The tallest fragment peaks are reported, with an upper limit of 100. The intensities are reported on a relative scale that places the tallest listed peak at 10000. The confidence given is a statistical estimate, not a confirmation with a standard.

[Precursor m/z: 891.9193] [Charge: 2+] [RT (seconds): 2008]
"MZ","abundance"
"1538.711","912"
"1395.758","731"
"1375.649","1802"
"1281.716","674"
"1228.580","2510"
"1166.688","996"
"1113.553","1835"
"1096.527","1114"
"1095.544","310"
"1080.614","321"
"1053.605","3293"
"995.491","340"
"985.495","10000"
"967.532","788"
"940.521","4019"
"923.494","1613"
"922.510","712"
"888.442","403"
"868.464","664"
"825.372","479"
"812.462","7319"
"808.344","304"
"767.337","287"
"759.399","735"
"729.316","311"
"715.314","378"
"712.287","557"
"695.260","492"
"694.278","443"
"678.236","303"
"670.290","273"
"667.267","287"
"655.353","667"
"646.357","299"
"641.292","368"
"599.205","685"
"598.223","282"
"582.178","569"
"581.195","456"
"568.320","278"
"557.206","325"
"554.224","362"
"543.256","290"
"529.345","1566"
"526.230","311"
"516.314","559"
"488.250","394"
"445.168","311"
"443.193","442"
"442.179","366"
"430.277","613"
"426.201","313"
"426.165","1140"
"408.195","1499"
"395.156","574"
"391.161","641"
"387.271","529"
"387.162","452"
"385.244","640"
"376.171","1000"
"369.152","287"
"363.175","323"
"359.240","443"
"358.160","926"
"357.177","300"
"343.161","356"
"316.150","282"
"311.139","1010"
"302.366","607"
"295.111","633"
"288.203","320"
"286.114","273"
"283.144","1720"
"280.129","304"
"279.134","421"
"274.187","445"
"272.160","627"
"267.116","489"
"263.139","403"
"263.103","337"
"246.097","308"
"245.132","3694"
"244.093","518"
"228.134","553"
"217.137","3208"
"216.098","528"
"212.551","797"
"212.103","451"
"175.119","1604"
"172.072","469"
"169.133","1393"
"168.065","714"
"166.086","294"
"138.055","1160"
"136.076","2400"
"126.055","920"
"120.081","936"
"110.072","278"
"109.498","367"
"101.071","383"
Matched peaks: 101.071 is imm Q, 120.081 is imm F, 136.076 is imm Y, 175.119 is y1, 217.137 is a2, 245.132 is b2, 274.187 is y2, 387.271 is y3, 391.161 is int(FDQ), 408.195 is b3, 426.165 is int(YFD), 442.179 is int(MYF), 516.314 is y4, 554.224 is int(YFDQ), 557.206 is int(MYFD), 670.290 is b5, 759.399 is y6, 888.442 is y7, 985.495 is y8, 1095.544 is y9-H2O, 1096.527 is y9-NH3, 1113.553 is y9, 1228.580 is y10, 1375.649 is y11, 1538.711 is y12
Match: IMYFDQPENEEIVR, secure
Modifications: none
Calculated mass: 1781.8294 Da
Precursor mass error: -3.0 ppm
Backbone bonds with an ion: 11 of 13
Protein match: NADH-quinone oxidoreductase subunit N (nuoN, A0AAN5T016)
Residues: 441-454

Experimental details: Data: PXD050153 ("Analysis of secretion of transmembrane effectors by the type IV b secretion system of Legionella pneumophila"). Species: Legionella pneumophila. Enzymatic digestion was performed using trypsin. Which instrument and fragmentation? Q Exactive and HCD.